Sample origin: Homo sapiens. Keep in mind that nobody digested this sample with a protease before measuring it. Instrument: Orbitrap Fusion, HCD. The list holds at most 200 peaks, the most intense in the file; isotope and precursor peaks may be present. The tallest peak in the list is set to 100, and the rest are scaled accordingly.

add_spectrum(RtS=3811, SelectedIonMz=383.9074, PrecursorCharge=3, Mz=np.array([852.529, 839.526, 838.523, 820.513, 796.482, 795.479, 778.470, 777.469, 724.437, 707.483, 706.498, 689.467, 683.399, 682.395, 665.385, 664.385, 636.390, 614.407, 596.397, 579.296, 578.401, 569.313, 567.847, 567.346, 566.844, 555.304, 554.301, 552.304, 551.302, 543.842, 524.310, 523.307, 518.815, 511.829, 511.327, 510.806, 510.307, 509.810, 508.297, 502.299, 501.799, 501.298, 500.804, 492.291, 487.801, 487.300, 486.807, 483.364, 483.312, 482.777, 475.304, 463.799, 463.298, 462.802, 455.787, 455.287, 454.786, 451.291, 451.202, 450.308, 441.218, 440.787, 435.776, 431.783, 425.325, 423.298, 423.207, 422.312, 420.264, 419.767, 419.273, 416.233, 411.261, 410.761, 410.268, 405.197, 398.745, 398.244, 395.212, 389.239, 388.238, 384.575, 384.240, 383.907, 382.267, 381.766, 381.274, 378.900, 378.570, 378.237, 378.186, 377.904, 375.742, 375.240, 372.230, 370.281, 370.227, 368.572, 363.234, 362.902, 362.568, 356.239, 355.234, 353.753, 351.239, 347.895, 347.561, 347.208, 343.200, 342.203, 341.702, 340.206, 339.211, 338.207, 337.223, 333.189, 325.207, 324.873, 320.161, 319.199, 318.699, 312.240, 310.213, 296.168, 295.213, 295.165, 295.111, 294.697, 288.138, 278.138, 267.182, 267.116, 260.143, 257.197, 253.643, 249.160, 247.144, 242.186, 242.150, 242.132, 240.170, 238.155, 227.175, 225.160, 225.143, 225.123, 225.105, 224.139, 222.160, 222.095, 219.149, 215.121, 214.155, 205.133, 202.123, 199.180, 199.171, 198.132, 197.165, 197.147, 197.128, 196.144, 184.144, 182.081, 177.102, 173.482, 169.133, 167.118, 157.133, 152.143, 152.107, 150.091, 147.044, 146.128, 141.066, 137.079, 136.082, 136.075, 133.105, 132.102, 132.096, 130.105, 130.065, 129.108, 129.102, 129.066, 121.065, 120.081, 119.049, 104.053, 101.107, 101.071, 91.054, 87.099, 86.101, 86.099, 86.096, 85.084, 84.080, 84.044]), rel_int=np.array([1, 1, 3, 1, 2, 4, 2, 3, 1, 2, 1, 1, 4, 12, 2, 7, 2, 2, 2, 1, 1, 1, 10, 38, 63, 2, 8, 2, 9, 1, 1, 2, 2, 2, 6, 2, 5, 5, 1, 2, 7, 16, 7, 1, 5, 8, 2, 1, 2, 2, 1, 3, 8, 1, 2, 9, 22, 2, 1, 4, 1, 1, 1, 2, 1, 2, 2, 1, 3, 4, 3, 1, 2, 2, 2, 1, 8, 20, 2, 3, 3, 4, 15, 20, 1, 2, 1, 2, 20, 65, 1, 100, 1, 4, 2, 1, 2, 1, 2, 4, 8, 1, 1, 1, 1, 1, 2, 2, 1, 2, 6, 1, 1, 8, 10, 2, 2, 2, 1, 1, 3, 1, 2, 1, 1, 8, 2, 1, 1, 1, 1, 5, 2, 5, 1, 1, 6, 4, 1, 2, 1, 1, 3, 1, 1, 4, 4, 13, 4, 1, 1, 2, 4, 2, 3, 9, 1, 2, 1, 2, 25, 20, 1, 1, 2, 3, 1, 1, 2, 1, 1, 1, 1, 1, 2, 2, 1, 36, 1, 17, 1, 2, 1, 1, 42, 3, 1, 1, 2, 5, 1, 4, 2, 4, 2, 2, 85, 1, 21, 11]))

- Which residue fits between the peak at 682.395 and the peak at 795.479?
  gap=113.084; residue=leucine or isoleucine (L/I); residue mass=113.084

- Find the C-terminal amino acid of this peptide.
  Leucine or isoleucine [L/I].

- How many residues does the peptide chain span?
  It has 9 residues.

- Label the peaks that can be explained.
  132.102 = y(1) | 295.165 = y(2) | 554.301 = y(4) | 682.395 = y(5) | 341.702 = y(5)^2+ | 795.479 = y(6) | 398.244 = y(6)^2+ | 454.786 = y(7)^2+ | 511.327 = y(8)^2+ | 242.150 = b(2) | 355.234 = b(3) | 509.810 = b(8)^2+ | 333.189 = y(5)-NH3^2+ | 224.139 = b(2)-H2O | 225.123 = b(2)-NH3 | 337.223 = b(3)-H2O | 338.207 = b(3)-NH3 | 450.308 = b(4)-H2O | 451.291 = b(4)-NH3 | 578.401 = b(5)-H2O | 706.498 = b(6)-H2O | 707.483 = b(6)-NH3 | 353.753 = b(6)-H2O^2+ | 838.523 = b(7)-NH3 | 419.273 = b(7)-H2O^2+ | 419.767 = b(7)-NH3^2+ | 500.804 = b(8)-H2O^2+ | 501.298 = b(8)-NH3^2+ | 101.071 = a(1) | 214.155 = a(2) | 377.904 = p-H2O^3+ | 383.907 = p^3+ | 199.180 = int LL-CO | 227.175 = int LL | 242.186 = int LK | 257.197 = int KK | 260.143 = int KM | 267.116 = int MY-CO | 295.111 = int MY | 370.281 = int LKK | 388.238 = int KKM | 423.207 = int KMY | 483.364 = int LLKK | 551.302 = int KKMY | 84.044 = imm Q-NH3 | 84.080 = imm K-NH3 | 86.096 = imm L/I | 101.107 = imm K | 104.053 = imm M | 136.075 = imm Y | 85.084 = imm K-NH3 isotope | 87.099 = imm L/I isotope | 133.105 = y(1) isotope | 137.079 = imm Y isotope | 225.143 = b(2)-H2O isotope | 296.168 = y(2) isotope | 339.211 = b(3)-NH3 isotope | 342.203 = y(5)^2+ isotope | 378.237 = p-H2O^3+ isotope | 378.570 = p-H2O^3+ 2nd isotope | 384.240 = p^3+ isotope | 384.575 = p^3+ 2nd isotope | 398.745 = y(6)^2+ isotope | 455.287 = y(7)^2+ isotope | 455.787 = y(7)^2+ 2nd isotope | 501.799 = b(8)-NH3^2+ isotope | 502.299 = b(8)-NH3^2+ 2nd isotope | 510.307 = b(8)^2+ isotope | 510.806 = b(8)^2+ 2nd isotope | 511.829 = y(8)^2+ isotope | 552.304 = int KKMY isotope | 555.304 = y(4) isotope | 683.399 = y(5) isotope | 796.482 = y(6) isotope | 839.526 = b(7)-NH3 isotope

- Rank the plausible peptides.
  #1 QLLLKKMYL - high

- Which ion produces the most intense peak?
  m/z 377.904 is labelled p-H2O^3+, which refers to the whole peptide after loss of water.

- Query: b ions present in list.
  b2, b3 and b8.

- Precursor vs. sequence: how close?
  Theoretical m/z 383.9070; mass error +1.1 ppm.

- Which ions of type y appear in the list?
  y1, y2, y4, y5, y6, y7 and y8.